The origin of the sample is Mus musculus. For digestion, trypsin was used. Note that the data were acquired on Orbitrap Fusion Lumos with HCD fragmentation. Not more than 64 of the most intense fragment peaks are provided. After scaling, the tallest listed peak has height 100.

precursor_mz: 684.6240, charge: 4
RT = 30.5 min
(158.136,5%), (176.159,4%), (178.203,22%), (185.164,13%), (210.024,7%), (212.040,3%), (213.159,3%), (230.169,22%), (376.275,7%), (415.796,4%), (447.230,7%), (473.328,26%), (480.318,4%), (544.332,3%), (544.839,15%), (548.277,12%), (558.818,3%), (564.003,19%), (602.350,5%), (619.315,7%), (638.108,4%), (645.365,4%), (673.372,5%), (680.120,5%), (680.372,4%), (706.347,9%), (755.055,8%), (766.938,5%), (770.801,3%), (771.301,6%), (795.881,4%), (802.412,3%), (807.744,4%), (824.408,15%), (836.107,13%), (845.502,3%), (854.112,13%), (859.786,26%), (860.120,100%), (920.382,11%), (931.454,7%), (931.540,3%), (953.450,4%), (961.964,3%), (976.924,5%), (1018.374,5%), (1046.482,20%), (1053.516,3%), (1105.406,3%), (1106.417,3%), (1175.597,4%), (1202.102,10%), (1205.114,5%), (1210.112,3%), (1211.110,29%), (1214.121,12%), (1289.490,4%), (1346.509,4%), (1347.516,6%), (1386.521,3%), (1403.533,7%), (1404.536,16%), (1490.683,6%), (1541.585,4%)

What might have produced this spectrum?
GEK(tmt)EEEDK(tmt)EDEEK(tmt)PK(tmt) (confidence 99%)

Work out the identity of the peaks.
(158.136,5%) [unassigned], (176.159,4%) [unassigned], (178.203,22%) [unassigned], (185.164,13%) [unassigned], (210.024,7%) [unassigned], (212.040,3%) [unassigned], (213.159,3%) [unassigned], (230.169,22%) [tag ion], (376.275,7%) [y1], (415.796,4%) [y3++], (447.230,7%) [unassigned], (473.328,26%) [y2], (480.318,4%) [y4++], (544.332,3%) [b3], (544.839,15%) [y5++], (548.277,12%) [unassigned], (558.818,3%) [unassigned], (564.003,19%) [y8+++], (602.350,5%) [y6++], (619.315,7%) [unassigned], (638.108,4%) [y13++++], (645.365,4%) [y10+++], (673.372,5%) [b4], (680.120,5%) [precursor-H2O++++], (680.372,4%) [precursor-NH3++++], (706.347,9%) [unassigned], (755.055,8%) [b13+++], (766.938,5%) [unassigned], (770.801,3%) [unassigned], (771.301,6%) [unassigned], (795.881,4%) [unassigned], (802.412,3%) [b5], (807.744,4%) [unassigned], (824.408,15%) [b10++], (836.107,13%) [unassigned], (845.502,3%) [y8++], (854.112,13%) [unassigned], (859.786,26%) [unassigned], (860.120,100%) [unassigned], (920.382,11%) [unassigned], (931.454,7%) [b6], (931.540,3%) [unassigned], (953.450,4%) [b12++], (961.964,3%) [unassigned], (976.924,5%) [unassigned], (1018.374,5%) [unassigned], (1046.482,20%) [b7], (1053.516,3%) [unassigned], (1105.406,3%) [unassigned], (1106.417,3%) [unassigned], (1175.597,4%) [unassigned], (1202.102,10%) [unassigned], (1205.114,5%) [unassigned], (1210.112,3%) [unassigned], (1211.110,29%) [unassigned], (1214.121,12%) [unassigned], (1289.490,4%) [unassigned], (1346.509,4%) [unassigned], (1347.516,6%) [unassigned], (1386.521,3%) [unassigned], (1403.533,7%) [unassigned], (1404.536,16%) [unassigned], (1490.683,6%) [unassigned], (1541.585,4%) [unassigned]